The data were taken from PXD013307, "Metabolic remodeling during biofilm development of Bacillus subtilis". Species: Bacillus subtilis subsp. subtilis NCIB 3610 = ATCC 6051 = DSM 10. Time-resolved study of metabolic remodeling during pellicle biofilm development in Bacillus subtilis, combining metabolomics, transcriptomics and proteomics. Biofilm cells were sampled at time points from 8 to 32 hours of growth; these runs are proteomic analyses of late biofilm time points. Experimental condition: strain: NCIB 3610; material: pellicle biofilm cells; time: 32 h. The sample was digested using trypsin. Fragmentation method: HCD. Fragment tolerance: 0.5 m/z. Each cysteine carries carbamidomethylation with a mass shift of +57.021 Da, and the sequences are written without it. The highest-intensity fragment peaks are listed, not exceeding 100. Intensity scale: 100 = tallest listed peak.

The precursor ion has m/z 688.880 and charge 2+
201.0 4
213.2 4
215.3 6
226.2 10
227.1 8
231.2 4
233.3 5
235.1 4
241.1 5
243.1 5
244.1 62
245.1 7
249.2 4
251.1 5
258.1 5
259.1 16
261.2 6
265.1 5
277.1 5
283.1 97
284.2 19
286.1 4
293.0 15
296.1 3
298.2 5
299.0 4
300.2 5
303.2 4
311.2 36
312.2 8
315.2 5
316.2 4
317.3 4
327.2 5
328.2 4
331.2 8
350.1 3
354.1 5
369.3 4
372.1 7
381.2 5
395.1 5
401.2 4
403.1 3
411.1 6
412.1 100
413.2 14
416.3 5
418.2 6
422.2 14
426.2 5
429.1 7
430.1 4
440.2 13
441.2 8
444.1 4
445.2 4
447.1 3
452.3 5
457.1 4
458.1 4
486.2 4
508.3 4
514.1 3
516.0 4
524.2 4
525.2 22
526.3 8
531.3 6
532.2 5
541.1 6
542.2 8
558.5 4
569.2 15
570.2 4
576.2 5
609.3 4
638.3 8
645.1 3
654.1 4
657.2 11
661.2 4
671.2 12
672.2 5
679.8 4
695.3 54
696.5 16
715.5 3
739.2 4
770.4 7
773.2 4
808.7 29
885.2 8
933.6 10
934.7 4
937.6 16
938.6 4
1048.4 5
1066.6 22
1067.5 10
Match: FYEEIGLIPAPK
Confidence: 99%
Mods: none | Formula: C67H101N13O18 | Monoisotopic mass: 1375.7388 Da | Matched intensity: 57% | Backbone bonds with an ion: 8 of 11 | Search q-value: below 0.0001 | Taxon: Bacillus subtilis | Measured neutral mass: 1375.745 Da
Explained peaks: 226.2 = y2-H2O, 244.1 = y2, 283.1 = a2, 293.0 = b2-H2O, 311.2 = b2, 315.2 = y3, 412.1 = y4 or a3, 422.2 = b3-H2O, 440.2 = b3, 525.2 = y5, 526.3 = y5 M+1, 569.2 = b4, 570.2 = b4 M+1, 638.3 = y6, 695.3 = y7, 696.5 = y7 M+1, 739.2 = b6, 808.7 = y8, 937.6 = y9, 938.6 = y9 M+1, 1066.6 = y10, 1067.5 = y10 M+1